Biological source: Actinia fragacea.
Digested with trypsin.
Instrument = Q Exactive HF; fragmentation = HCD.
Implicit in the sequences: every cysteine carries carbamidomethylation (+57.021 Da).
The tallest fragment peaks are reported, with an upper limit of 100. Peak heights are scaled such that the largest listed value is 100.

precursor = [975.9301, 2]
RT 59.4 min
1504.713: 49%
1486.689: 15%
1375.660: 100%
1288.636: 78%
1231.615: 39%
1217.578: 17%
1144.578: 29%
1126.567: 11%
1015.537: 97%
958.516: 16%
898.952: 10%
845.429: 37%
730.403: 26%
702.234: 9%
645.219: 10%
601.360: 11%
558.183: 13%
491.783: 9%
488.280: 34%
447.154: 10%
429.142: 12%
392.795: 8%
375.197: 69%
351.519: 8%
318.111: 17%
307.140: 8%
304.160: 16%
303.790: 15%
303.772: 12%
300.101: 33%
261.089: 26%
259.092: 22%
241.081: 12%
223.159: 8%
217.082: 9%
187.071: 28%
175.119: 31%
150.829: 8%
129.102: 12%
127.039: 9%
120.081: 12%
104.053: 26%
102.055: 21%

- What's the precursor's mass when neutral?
  1949.846 Da = 2 × (m/z − 1.00728).

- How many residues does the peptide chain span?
  It contains 18 residues.

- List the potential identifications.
  EGMEESGSEGLDELIAER (very high, 99%)

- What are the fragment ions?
  a(1)+	102.06
imm(M)	104.05
y(1)+	175.12
b(2)+	187.07
internal ES	217.08
internal EE-H2O	241.08
internal EE	259.09
internal ME	261.09
b(3)-H2O+	300.10
y(2)+	304.16
b(3)+	318.11
y(3)+	375.20
b(4)-H2O+	429.14
b(4)+	447.15
y(4)+	488.28
b(5)-H2O+	558.18
y(5)+	601.36
b(6)-H2O+	645.22
b(7)-H2O+	702.23
y(6)+	730.40
y(7)+	845.43
y(8)+	958.52
y(9)+	1015.54
y(10)-H2O+	1126.57
y(10)+	1144.58
y(11)+	1231.62
y(12)+	1288.64
y(13)+	1375.66
y(14)-H2O+	1486.69
y(14)+	1504.71

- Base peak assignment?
  That's y(13)+ at m/z 1375.660, in other words the last 13 residues (SGSEGLDELIAER), charge 1+.